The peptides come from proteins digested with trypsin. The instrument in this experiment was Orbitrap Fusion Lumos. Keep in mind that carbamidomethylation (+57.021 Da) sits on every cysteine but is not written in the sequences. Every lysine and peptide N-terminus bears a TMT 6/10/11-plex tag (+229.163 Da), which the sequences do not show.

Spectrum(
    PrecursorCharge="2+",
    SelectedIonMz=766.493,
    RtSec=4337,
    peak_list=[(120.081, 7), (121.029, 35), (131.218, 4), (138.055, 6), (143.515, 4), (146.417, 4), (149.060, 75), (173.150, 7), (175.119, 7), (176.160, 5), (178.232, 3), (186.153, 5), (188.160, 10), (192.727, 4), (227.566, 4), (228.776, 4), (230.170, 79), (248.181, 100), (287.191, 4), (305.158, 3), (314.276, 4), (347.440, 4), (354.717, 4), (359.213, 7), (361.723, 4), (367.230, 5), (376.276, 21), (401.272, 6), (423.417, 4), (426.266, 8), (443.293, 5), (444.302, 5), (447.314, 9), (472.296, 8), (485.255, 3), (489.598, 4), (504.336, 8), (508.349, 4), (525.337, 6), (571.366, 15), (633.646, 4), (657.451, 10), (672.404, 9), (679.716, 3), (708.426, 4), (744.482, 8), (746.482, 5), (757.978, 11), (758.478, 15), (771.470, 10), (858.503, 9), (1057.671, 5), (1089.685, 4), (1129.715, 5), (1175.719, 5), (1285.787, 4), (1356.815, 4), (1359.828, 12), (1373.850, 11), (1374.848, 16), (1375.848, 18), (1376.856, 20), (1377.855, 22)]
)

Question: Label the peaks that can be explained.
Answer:
376.276 y1
447.314 y2
657.451 y4
744.482 y5
1089.685 y8
287.191 b1
443.293 b2
426.266 b2-17
525.337 b3-17
672.404 b4-17
771.470 b5-17
858.503 b6-17
757.978 parent-17^2
120.081 immonium F
230.170 cleaved tag
758.478 parent-17^2 iso1

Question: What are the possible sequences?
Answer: {"GRVFVSPLAK": 0.99}

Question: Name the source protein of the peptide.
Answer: Dihydrolipoyllysine-residue acetyltransferase component of pyruvate dehydrogenase complex, mitochondrial (Dlat, Q8BMF4), residues 348 to 357.

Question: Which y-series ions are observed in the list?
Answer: y1, y2, y4, y5 and y8.

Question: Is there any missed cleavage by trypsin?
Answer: Uncut after R2; total 1.

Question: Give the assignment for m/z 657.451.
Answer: m/z 657.451 represents y4, namely the last 4 residues (PLAK), charge 1+.